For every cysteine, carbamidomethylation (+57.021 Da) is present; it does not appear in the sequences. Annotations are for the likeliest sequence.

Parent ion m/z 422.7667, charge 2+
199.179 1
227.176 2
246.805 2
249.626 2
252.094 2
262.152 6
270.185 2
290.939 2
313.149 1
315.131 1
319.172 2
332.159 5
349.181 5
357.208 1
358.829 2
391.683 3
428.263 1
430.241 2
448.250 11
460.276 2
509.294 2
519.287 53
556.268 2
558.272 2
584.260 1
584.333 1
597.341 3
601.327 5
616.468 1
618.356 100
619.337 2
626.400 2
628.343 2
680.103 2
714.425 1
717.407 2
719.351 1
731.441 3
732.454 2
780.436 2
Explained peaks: [(262.152, "y2"), (349.181, "y3"), (448.250, "y4"), (519.287, "y5"), (618.356, "y6"), (731.441, "y7"), (227.176, "b2"), (332.159, "y3-NH3"), (430.241, "y4-H2O"), (601.327, "y6-NH3"), (199.179, "a2")]
Best candidate: LIVAVSSR 0.99
Modifications: none
Theoretical neutral mass: 843.5178 Da
Error: +1.2 ppm
Matched intensity: 79%
Protein match: Methyltransferase (CCNA_00554, A0A0H3C5R0)
Location: 128-135
Observed mass: 843.519 Da

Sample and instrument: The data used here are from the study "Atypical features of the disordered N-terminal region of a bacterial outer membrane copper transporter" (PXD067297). Source organism: Caulobacter vibrioides NA1000. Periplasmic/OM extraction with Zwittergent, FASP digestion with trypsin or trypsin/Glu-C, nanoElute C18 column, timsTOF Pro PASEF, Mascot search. Sample details: strain: NA1000; medium: PYE. The proteins underwent trypsin digestion. Measurements were performed with timsTOF Pro as the instrument.